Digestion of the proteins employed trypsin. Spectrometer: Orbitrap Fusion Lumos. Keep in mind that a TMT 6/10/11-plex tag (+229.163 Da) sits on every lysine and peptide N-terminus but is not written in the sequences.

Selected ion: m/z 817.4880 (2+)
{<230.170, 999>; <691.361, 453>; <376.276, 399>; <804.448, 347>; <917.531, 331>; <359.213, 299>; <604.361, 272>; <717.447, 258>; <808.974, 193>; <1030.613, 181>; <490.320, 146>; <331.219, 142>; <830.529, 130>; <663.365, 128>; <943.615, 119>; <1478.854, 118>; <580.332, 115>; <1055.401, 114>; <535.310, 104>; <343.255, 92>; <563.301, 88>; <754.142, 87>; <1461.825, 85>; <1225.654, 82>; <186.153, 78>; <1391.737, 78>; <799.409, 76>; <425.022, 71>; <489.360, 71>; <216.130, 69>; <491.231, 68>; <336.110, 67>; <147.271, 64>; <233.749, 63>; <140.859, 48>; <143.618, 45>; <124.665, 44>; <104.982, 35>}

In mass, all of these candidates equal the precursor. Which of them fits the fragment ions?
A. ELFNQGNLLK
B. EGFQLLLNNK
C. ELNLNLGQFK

The answer is EGFQLLLNNK, option B. Totals of matched b and y ions: 3 for A, 12 for B and 2 for C.

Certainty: very strong, 99%
Labelled peaks: 376.28 = y1; 490.32 = y2; 604.36 = y3; 717.45 = y4; 830.53 = y5; 943.62 = y6; 359.21 = b1; 563.30 = b3; 691.36 = b4; 804.45 = b5; 917.53 = b6; 1030.61 = b7; 331.22 = a1; 535.31 = a3; 663.37 = a4; 808.97 = p-NH3^2+; 230.17 = whole tag